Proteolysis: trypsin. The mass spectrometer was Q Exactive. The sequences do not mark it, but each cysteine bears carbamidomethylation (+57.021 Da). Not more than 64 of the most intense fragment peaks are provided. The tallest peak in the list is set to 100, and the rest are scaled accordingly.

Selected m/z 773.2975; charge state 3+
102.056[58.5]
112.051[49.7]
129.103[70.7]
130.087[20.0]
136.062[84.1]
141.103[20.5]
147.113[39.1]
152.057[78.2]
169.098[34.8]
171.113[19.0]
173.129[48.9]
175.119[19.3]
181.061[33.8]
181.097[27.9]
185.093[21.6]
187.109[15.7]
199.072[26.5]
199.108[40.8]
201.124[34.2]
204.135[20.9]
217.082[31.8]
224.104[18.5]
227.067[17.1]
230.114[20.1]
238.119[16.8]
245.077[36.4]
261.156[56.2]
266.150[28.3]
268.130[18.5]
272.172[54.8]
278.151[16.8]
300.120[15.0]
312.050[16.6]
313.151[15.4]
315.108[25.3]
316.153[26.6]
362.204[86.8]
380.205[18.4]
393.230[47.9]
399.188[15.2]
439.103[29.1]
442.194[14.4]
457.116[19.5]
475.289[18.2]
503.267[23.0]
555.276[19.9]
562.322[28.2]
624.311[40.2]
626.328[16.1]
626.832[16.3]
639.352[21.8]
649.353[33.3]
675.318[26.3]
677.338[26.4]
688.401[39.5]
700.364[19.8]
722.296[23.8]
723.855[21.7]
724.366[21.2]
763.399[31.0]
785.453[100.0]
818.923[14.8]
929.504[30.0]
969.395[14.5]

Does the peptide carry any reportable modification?
Yes, the peptide has phosphorylation on S7.

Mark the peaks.
147.113 [y1 +K], 204.135 [y2 +G], 261.156 [y3 +G], 362.204 [y4 +T], 475.289 [y5 +I], 562.322 [y6 +S], 649.353 [y7 +S], 763.399 [y8 +N], 555.276 [b5], 129.103 [y1-H2O], 130.087 [y1-NH3], 187.109 [y2-NH3], 102.056 [imm(E)]

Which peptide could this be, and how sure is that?
IPTNEDS(+79.97)DDDEDENSSITGGK
ID confidence: very likely, 90%
Other candidates: IPT(+79.97)NEDSDDDEDENSSITGGK (long shot, 10%)
Localization is not certain.